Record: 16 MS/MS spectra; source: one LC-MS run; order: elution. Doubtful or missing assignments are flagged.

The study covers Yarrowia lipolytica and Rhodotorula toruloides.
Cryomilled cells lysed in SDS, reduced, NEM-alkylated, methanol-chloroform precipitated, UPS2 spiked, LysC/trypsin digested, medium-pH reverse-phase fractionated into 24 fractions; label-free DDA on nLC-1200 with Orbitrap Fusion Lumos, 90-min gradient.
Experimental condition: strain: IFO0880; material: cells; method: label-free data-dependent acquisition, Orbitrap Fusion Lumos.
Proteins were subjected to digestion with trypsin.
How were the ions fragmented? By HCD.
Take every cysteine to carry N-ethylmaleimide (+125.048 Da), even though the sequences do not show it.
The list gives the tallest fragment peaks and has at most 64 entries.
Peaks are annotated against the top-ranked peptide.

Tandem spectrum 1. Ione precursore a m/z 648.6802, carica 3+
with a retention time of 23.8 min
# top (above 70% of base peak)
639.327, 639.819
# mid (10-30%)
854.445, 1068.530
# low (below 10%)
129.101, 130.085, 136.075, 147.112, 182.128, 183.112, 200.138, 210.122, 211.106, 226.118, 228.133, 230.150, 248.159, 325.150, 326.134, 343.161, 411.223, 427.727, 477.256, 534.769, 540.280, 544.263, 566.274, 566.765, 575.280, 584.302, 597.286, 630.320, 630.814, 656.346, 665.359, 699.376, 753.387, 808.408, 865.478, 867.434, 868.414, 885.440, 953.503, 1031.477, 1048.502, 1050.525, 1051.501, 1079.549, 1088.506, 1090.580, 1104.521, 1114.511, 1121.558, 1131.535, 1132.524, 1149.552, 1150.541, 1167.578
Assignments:
656.346 y5
854.445 y7 +PT
427.727 y7²⁺
1079.549 y9 +PQ
540.280 y9²⁺
808.408 y15²⁺
865.478 b9
1090.580 b11 +PQ
639.327 y5-NH3
183.112 b2-H2O
343.161 internal-PSSA
Candidates, best first: {"TVKPPPSSAPQPTPQQQR": "low"}

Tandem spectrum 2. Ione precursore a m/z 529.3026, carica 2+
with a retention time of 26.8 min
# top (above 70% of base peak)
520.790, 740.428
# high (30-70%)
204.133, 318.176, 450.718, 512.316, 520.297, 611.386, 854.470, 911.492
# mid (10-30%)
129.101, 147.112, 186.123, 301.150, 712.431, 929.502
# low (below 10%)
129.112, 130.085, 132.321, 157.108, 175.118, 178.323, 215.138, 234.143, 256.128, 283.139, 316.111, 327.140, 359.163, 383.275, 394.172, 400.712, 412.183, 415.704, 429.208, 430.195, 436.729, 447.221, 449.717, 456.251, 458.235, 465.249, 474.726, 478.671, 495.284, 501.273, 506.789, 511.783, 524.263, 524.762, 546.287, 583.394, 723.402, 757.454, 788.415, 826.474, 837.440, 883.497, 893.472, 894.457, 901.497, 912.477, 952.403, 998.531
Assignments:
147.112 y1 +K
204.133 y2 +G
318.176 y3 +N
447.221 y4 +E
546.287 y5 +V
788.415 y7 +LE
901.497 y8 +L
383.275 b3 +RLL
512.316 b4 +E
611.386 b5 +V
740.428 b6 +E
854.470 b7 +N
911.492 b8 +G
456.251 b8²⁺
129.101 y1-H2O
130.085 y1-NH3
186.123 y2-H2O
301.150 y3-NH3
429.208 y4-H2O
430.195 y4-NH3
723.402 b6-NH3
837.440 b7-NH3
129.112 a1
583.394 a5
712.431 a6
826.474 a7
883.497 a8
520.297 prec-H2O²⁺
520.790 prec-NH3²⁺
Candidates, best first: {"RLLEVENGK": "high"}
Modified residues: none; Intensity explained: 73%; Backbone bonds with an ion: 8 of 8; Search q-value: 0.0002; Stretches of unproven order: none

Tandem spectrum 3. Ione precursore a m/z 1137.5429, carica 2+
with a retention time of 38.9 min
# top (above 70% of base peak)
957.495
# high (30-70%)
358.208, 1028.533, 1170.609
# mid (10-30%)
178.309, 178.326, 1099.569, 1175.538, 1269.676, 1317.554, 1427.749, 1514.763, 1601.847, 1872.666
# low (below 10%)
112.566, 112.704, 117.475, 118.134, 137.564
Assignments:
358.208 y3 +PNK
957.495 y9
1028.533 y10 +A
1099.569 y11 +A
1170.609 y12 +A
1269.676 y13 +V
1427.749 y15 +SA
1514.763 y16 +S
Candidates, best first: {"EDVGGGSASSSAVAAAPQSSSLPNK": "fairly high"}
Modified residues: none; Intensity explained: 73%; Backbone bonds with an ion: 8 of 24; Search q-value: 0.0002; Stretches of unproven order: E1-S9, S11-A12, P17-L22, P23-K25

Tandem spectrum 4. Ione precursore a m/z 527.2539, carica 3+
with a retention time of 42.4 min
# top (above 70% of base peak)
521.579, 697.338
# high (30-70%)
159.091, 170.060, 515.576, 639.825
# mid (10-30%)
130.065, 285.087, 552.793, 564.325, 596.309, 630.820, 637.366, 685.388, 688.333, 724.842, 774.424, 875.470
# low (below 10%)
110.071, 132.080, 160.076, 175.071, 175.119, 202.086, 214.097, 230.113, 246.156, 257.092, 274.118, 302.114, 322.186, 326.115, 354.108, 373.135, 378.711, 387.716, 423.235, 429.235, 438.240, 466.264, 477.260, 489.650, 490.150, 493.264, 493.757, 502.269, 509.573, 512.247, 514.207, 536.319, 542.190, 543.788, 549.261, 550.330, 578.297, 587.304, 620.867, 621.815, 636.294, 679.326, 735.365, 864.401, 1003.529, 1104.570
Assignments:
175.119 y1 +R
322.186 y2 +F
423.235 y3 +T
536.319 y4 +I
637.366 y5 +T
774.424 y6 +H
387.716 y6²⁺
875.470 y7 +T
438.240 y7²⁺
1003.529 y8 +Q
502.269 y8²⁺
1104.570 y9 +T
552.793 y9²⁺
596.309 y10²⁺ +S
639.825 y11²⁺ +S
697.338 y12²⁺ +D
302.114 b2 +WD
378.711 y6-H2O²⁺
429.235 y7-H2O²⁺
493.264 y8-H2O²⁺
493.757 y8-NH3²⁺
543.788 y9-H2O²⁺
587.304 y10-H2O²⁺
630.820 y11-H2O²⁺
688.333 y12-H2O²⁺
514.207 b9-NH3²⁺
274.118 a2
521.579 prec-NH3³⁺
175.071 internal-SS
230.113 internal-TQ
110.071 immonium H
159.091 immonium W
Candidates, best first: {"WDSSTQTHTITFR": "high"}
Modified residues: none; Intensity explained: 69%; Backbone bonds with an ion: 12 of 12; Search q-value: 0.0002; Stretches of unproven order: none

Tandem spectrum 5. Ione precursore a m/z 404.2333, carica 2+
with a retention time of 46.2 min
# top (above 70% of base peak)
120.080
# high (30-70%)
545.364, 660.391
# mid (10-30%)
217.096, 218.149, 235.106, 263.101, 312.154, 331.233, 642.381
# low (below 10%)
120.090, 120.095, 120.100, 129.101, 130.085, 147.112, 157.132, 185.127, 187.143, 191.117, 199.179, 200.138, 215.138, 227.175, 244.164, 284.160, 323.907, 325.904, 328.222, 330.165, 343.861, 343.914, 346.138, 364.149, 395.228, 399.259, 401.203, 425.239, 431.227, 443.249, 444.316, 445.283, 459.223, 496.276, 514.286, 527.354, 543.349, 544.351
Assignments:
147.112 y1 +K
218.149 y2 +A
331.233 y3 +L
444.316 y4 +L
545.364 y5 +T
660.391 y6 +D
263.101 b2 +FD
364.149 b3 +T
129.101 y1-H2O
130.085 y1-NH3
200.138 y2-H2O
527.354 y5-H2O
642.381 y6-H2O
346.138 b3-H2O
459.223 b4-H2O
235.106 a2
395.228 prec-H2O²⁺
157.132 internal-LA-CO
185.127 internal-LA
187.143 internal-TL-CO
199.179 internal-LL-CO
215.138 internal-TL
227.175 internal-LL
312.154 internal-DTL-H2O
328.222 internal-TLL
330.165 internal-DTL
399.259 internal-TLLA
443.249 internal-DTLL
120.080 immonium F
Candidates, best first: {"FDTLLAK": "high"}
Modified residues: none; Intensity explained: 87%; Backbone bonds with an ion: 6 of 6; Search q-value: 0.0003; Stretches of unproven order: none

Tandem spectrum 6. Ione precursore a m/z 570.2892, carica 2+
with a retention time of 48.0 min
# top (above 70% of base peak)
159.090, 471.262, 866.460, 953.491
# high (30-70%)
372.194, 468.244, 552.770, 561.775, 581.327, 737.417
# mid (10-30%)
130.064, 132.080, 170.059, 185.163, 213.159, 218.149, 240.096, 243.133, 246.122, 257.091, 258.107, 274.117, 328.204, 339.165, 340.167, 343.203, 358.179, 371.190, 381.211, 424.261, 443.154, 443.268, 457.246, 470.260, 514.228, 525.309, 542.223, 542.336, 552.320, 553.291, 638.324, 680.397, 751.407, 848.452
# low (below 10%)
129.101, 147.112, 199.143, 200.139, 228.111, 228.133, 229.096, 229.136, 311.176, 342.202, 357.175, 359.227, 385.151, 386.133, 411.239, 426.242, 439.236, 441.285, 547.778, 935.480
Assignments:
147.112 y1 +K
218.149 y2 +A
381.211 y3 +Y
468.244 y4 +S
581.327 y5 +I
680.397 y6 +V
737.417 y7 +G
866.460 y8 +E
953.491 y9 +S
274.117 b2 +WS
129.101 y1-H2O
200.139 y2-H2O
848.452 y8-H2O
935.480 y9-H2O
385.151 b3-H2O
246.122 a2
561.775 prec-NH3²⁺
185.163 internal-VI-CO
213.159 internal-VI
159.090 immonium W
Candidates, best first: {"WSEGVISYAK": "high"}
Modified residues: none; Intensity explained: 47%; Backbone bonds with an ion: 9 of 9; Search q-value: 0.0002; Stretches of unproven order: none

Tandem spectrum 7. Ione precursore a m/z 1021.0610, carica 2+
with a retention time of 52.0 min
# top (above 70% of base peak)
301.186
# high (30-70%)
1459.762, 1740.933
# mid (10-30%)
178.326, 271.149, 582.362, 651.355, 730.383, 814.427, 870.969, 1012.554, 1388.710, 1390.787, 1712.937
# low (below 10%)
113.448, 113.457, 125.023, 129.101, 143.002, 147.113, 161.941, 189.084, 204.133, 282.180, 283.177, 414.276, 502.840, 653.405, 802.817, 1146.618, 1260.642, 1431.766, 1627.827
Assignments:
147.113 y1 +K
204.133 y2 +G
301.186 y3 +P
414.276 y4 +L
582.362 y6 +PA
653.405 y7 +A
1390.787 y15
271.149 b2 +NR
651.355 b6
1146.618 b11
1388.710 b14 +GGQ
1459.762 b15 +A
730.383 b15²⁺
1627.827 b17 +PA
814.427 b17²⁺
1740.933 b18 +L
870.969 b18²⁺
129.101 y1-H2O
283.177 y3-H2O
1431.766 a15
1712.937 a18
1012.554 prec-NH3²⁺
189.084 internal-TS
282.180 internal-PAL
Candidates, best first: {"NRPPSVPTSPIGGQAPALPGK": "fairly high"}
Modified residues: none; Intensity explained: 87%; Backbone bonds with an ion: 9 of 20; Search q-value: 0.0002; Stretches of unproven order: N1-R2, P3-V6, P7-I11, G12-Q14, P16-A17

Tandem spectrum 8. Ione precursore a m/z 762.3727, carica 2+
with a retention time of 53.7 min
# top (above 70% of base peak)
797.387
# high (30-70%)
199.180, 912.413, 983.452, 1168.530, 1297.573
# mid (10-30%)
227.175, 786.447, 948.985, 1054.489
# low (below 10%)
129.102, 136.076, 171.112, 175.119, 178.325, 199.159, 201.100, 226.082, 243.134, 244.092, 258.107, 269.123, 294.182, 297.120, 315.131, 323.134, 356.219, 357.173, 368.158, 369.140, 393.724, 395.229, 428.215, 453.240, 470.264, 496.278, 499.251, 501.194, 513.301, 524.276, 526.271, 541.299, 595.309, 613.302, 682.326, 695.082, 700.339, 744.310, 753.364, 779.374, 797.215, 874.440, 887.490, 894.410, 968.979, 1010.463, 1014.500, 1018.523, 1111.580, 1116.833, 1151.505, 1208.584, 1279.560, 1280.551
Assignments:
294.182 y2 +FK
395.229 y3 +T
526.271 y4 +M
613.302 y5 +S
700.339 y6 +S
797.387 y7 +P
912.413 y8 +D
983.452 y9 +A
1054.489 y10 +A
1168.530 y11 +N
1297.573 y12 +E
227.175 b2 +LI
356.219 b3 +E
470.264 b4 +N
541.299 b5 +A
129.102 y1-H2O
682.326 y6-H2O
779.374 y7-H2O
1151.505 y11-NH3
1279.560 y12-H2O
1280.551 y12-NH3
524.276 b5-NH3
595.309 b6-NH3
199.180 a2
513.301 a5
753.364 prec-H2O²⁺
226.082 internal-EN-H2O
243.134 internal-IE
244.092 internal-EN
258.107 internal-AAD
297.120 internal-ENA-H2O
315.131 internal-ENA
428.215 internal-IENA
Candidates, best first: {"LIENAADPSSMTFK": "high"}
Modified residues: none; Intensity explained: 80%; Backbone bonds with an ion: 11 of 13; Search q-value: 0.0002; Stretches of unproven order: F13-K14

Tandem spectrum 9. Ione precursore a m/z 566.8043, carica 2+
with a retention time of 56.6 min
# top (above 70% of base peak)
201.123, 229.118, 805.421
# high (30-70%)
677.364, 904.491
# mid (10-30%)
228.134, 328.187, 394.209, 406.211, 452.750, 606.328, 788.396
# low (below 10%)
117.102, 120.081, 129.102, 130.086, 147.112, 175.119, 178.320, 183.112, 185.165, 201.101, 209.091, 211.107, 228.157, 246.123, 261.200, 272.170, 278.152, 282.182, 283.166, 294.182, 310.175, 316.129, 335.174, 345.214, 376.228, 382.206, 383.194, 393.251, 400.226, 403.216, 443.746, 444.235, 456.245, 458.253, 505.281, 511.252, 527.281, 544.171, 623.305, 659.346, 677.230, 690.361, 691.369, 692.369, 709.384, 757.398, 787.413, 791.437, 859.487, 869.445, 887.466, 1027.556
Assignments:
147.112 y1 +K
278.152 y2 +M
335.174 y3 +G
406.211 y4 +A
505.281 y5 +V
606.328 y6 +T
677.364 y7 +A
805.421 y8 +Q
403.216 y8²⁺
904.491 y9 +V
452.750 y9²⁺
229.118 b2 +DL
328.187 b3 +V
456.245 b4 +Q
527.281 b5 +A
129.102 y1-H2O
130.086 y1-NH3
787.413 y8-H2O
788.396 y8-NH3
394.209 y8-H2O²⁺
887.466 y9-NH3
443.746 y9-H2O²⁺
444.235 y9-NH3²⁺
211.107 b2-H2O
310.175 b3-H2O
709.384 b7-H2O
201.123 a2
228.134 internal-VQ
Candidates, best first: {"DLVQATVAGMK": "high"}
Modified residues: none; Intensity explained: 86%; Backbone bonds with an ion: 9 of 10; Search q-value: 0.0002; Stretches of unproven order: D1-L2

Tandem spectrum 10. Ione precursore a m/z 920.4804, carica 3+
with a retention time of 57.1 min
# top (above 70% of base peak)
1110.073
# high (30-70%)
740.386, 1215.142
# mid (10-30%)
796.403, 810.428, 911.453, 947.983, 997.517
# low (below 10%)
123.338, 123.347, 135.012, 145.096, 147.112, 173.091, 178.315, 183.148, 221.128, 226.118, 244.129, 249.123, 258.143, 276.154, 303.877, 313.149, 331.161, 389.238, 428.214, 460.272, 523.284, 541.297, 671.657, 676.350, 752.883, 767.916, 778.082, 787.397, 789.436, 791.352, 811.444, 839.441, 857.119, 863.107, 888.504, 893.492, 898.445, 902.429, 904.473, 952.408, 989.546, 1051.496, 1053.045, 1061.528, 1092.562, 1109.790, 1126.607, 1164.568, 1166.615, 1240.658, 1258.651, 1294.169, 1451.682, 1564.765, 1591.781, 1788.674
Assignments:
767.916 y15²⁺
904.473 y18²⁺ +EGS
947.983 y19²⁺ +S
997.517 y20²⁺ +V
1110.073 y22²⁺ +PQ
1166.615 y23²⁺ +L
1215.142 y24²⁺ +P
1258.651 y25²⁺ +S
839.441 y25³⁺
1294.169 y26²⁺ +A
173.091 b2 +TA
244.129 b3 +A
331.161 b4 +S
428.214 b5 +P
541.297 b6 +L
226.118 b3-H2O
313.149 b4-H2O
523.284 b6-H2O
145.096 a2
Candidates, best first: {"TAASPLPQVSEGSPSSTLRPPATPTPGR": "fairly high"}
Modified residues: none; Intensity explained: 59%; Backbone bonds with an ion: 9 of 27; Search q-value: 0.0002; Stretches of unproven order: T1-A2, P7-Q8, E11-S13, P14-R28

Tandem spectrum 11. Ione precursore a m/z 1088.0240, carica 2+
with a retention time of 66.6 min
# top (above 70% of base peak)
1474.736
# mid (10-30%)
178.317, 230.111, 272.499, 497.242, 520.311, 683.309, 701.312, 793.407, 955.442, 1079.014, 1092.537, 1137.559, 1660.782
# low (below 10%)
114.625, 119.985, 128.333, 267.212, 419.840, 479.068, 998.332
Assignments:
520.311 y4
793.407 y7 +TGD
1092.537 y10 +AEV
1474.736 y14
1660.782 y16 +GE
230.111 b2 +TQ
701.312 b7
497.242 b5-H2O
683.309 b7-H2O
1079.014 prec-H2O²⁺
Candidates, best first: {"TQGEVGEPDGLAEVTGDPLYK": "fairly high"}
Modified residues: none; Intensity explained: 68%; Backbone bonds with an ion: 6 of 20; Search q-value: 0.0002; Stretches of unproven order: T1-Q2, G3-V5, G6-E7, P8-L11, A12-V14, T15-D17, P18-K21

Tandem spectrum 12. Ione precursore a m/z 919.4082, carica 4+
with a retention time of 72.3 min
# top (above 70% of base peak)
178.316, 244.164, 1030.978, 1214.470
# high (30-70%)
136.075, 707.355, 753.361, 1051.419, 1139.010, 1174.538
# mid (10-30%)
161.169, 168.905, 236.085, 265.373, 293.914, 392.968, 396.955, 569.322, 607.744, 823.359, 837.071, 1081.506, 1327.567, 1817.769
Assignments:
244.164 y2 +PK
569.322 y5 +PID
1030.978 y17²⁺
1081.506 y18²⁺ +T
1139.010 y19²⁺ +D
1174.538 y20²⁺ +A
823.359 b7
1051.419 b8 +C
1214.470 b9 +Y
607.744 b9²⁺
1327.567 b10 +I
136.075 immonium Y
Candidates, best first: {"SRYDSVDCYIADTPFNRPEYNDNNMPIDPK": "fairly high"}
Modified residues: only the fixed ones; Intensity explained: 64%; Backbone bonds with an ion: 9 of 29; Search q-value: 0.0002; Stretches of unproven order: S1-D7, P14-M25, P26-D28, P29-K30

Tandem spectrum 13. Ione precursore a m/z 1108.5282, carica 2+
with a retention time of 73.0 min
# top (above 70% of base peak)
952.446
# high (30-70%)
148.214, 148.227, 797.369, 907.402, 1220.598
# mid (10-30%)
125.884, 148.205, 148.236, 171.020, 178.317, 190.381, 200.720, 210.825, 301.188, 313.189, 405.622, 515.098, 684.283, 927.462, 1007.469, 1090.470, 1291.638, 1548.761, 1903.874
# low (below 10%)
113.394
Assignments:
301.188 y3 +PGK
907.402 y8
1220.598 y11 +ITV
1291.638 y12 +A
1548.761 y14 +EQ
1903.874 y17 +PEE
952.446 y17²⁺
313.189 b3 +LAQ
797.369 b7
1007.469 y18-H2O²⁺
684.283 internal-PEEEQA
Candidates, best first: {"LAQPEEEQAITVFCGSSPGK": "fairly high"}
Modified residues: only the fixed ones; Intensity explained: 55%; Backbone bonds with an ion: 7 of 19; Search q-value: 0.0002; Stretches of unproven order: L1-Q3, P4-E6, I10-V12, F13-S17, P18-K20

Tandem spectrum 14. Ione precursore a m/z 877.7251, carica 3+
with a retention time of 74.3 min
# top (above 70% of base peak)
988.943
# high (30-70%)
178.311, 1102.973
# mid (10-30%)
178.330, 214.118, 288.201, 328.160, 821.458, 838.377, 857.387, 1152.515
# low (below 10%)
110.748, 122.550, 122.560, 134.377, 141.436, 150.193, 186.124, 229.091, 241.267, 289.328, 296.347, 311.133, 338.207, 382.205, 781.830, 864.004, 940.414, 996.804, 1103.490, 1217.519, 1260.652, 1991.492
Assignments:
288.201 y2 +LR
857.387 y7
1217.519 y10 +QTM
781.830 y13²⁺ +ETD
838.377 y14²⁺ +I
940.414 y16²⁺ +GF
988.943 y17²⁺ +P
1102.973 y18²⁺ +C
1152.515 y19²⁺ +V
214.118 b2 +VN
328.160 b3 +N
311.133 b3-NH3
186.124 a2
229.091 internal-NN
Candidates, best first: {"VNNVCPGFIETDQTMHMDADLR": "fairly high"}
Modified residues: only the fixed ones; Intensity explained: 66%; Backbone bonds with an ion: 10 of 21; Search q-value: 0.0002; Stretches of unproven order: V1-N2, G7-F8, E10-D12, Q13-M15, H16-D20, L21-R22

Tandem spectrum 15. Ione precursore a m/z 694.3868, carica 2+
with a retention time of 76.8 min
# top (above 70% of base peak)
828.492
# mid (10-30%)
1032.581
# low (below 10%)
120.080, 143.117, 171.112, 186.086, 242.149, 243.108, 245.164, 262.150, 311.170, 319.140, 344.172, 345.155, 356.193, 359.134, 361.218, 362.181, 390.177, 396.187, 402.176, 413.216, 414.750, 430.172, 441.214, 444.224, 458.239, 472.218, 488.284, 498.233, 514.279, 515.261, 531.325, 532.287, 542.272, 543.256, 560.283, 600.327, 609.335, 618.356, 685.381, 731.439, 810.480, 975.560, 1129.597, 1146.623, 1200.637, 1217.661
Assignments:
262.150 y2 +SR
361.218 y3 +V
531.325 y5 +GI
618.356 y6 +S
731.439 y7 +L
828.492 y8 +P
414.750 y8²⁺
975.560 y9 +F
488.284 y9²⁺
1032.581 y10 +G
1146.623 y11 +N
1217.661 y12 +A
609.335 y12²⁺
171.112 b2 +GI
242.149 b3 +A
356.193 b4 +N
413.216 b5 +G
560.283 b6 +F
810.480 y8-H2O
1129.597 y11-NH3
1200.637 y12-NH3
600.327 y12-H2O²⁺
396.187 b5-NH3
542.272 b6-H2O
543.256 b6-NH3
143.117 a2
532.287 a6
685.381 prec-H2O²⁺
186.086 internal-AN
243.108 internal-ANG
319.140 internal-NGF
390.177 internal-ANGF
120.080 immonium F
Candidates, best first: {"GIANGFPLSGIVSR": "high"}
Modified residues: none; Intensity explained: 86%; Backbone bonds with an ion: 10 of 13; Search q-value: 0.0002; Stretches of unproven order: G1-I2, G10-I11, S13-R14

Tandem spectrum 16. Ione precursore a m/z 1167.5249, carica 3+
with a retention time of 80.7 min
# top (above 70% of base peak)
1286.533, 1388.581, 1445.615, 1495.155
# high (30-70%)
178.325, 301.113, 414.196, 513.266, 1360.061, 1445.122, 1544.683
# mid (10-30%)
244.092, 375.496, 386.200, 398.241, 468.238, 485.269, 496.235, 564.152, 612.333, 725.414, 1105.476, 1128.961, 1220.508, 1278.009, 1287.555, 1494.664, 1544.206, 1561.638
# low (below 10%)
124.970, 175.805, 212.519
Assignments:
1105.476 y9
1220.508 y10 +D
1561.638 y13 +PED
1286.533 y22²⁺
1360.061 y23²⁺ +F
1388.581 y24²⁺ +G
1445.122 y25²⁺ +L
1494.664 y26²⁺ +V
1544.206 y27²⁺ +V
244.092 b2 +DQ
301.113 b3 +G
414.196 b4 +L
513.266 b5 +V
612.333 b6 +V
725.414 b7 +L
1278.009 y22-NH3²⁺
496.235 b5-NH3
386.200 a4
485.269 a5
398.241 internal-QGLV
1445.615 y25²⁺+i
Candidates, best first: {"DQGLVVLGFPSDQFGHQNPEDDETTGSVCQR": "fairly high"}
Modified residues: only the fixed ones; Intensity explained: 72%; Backbone bonds with an ion: 11 of 30; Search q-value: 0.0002; Stretches of unproven order: D1-Q2, P10-N18, P19-D21, E23-R31